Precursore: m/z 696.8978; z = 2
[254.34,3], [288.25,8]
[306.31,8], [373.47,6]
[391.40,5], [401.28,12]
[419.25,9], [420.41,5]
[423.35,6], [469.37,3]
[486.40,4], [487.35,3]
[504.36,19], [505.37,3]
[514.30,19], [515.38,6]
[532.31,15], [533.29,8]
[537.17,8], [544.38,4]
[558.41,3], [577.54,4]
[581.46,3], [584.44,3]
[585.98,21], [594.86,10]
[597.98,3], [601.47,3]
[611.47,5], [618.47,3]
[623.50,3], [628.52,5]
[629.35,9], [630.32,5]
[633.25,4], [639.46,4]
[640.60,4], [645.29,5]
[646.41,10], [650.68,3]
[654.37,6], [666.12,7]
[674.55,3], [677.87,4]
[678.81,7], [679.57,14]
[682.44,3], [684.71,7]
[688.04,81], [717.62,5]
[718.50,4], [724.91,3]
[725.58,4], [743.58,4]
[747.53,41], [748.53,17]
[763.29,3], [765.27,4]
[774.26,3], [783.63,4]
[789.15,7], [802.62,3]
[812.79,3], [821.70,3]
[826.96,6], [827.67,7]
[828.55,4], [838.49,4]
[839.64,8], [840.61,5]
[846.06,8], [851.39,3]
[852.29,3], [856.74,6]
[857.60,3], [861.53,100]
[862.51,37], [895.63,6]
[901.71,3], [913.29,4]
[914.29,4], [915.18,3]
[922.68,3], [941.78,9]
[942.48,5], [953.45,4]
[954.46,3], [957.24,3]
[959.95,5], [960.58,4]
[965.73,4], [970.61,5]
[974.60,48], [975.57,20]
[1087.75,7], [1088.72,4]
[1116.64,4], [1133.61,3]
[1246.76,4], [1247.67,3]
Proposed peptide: FGTLINPLNYLK
Certainty: almost certain, 99%
Modifications: none; Formula: C67H105N15O17; Calculated monoisotopic mass: 1391.7813 Da; Precursor error: -0.2 ppm; Bonds covered: 10 of 11; Residues the ladder does not order: F1-G2
What each peak is: b3-H2O (288.25) | b3 (306.31) | b4-H2O (401.28) | b4 (419.25) | y3 (423.35) | a5 (504.36) | b5-H2O (514.30) | b5-H2O 13C (515.38) | b5 (532.31) | y4 (537.17) | y10-H2O++ (585.98) | y10++ (594.86) | b6-NH3 (629.35) | b6-NH3 13C (630.32) | b6 (646.41) | precursor-H2O++ (688.04) | b7 (743.58) | y6 (747.53) | y6 13C (748.53) | b8-H2O (838.49) | b8-NH3 (839.64) | b8-NH3 13C (840.61) | y7 (861.53) | y7 13C (862.51) | b9 (970.61) | y8 (974.60) | y8 13C (975.57) | y9 (1087.75) | y9 13C (1088.72) | b10-NH3 (1116.64) | b10 (1133.61) | b11 (1246.76) | b11 13C (1247.67)

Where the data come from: Species listed for the study: Bathymodiolus thermophilus and Bathymodiolus azoricus. Proteins were cut into peptides with trypsin. Fragments were measured at unit resolution, so match them within 0.5 m/z.